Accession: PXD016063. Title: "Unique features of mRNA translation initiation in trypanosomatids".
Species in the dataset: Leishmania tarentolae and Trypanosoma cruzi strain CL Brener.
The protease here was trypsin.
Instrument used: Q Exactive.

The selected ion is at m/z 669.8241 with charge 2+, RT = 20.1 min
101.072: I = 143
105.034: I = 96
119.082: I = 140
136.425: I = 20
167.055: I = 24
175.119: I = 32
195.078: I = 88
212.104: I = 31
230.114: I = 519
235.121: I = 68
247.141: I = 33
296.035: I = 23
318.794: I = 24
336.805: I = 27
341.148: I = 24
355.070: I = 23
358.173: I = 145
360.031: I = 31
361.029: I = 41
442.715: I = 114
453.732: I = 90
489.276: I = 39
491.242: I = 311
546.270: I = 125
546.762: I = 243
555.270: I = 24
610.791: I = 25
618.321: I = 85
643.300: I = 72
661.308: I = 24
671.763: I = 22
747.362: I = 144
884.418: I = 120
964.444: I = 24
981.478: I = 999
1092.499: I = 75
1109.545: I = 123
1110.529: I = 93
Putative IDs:
- TQQPHEETVNR (0.99)
Modifications: none
Mass error: +0.9 ppm
Matched intensity: 80%
Bonds covered: 7 of 10
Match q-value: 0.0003
What each peak is: {"175.119": "y1", "489.276": "y4", "618.321": "y5", "747.362": "y6", "884.418": "y7", "442.715": "y7 2+", "981.478": "y8", "491.242": "y8 2+", "1109.545": "y9", "555.270": "y9 2+", "230.114": "b2", "358.173": "b3", "964.444": "y8-NH3", "1092.499": "y9-NH3", "546.270": "y9-H2O 2+", "546.762": "y9-NH3 2+", "610.791": "y10-NH3 2+", "212.104": "b2-H2O", "341.148": "b3-NH3", "661.308": "precursor-NH3 2+", "235.121": "int(PH)", "101.072": "imm. Q"}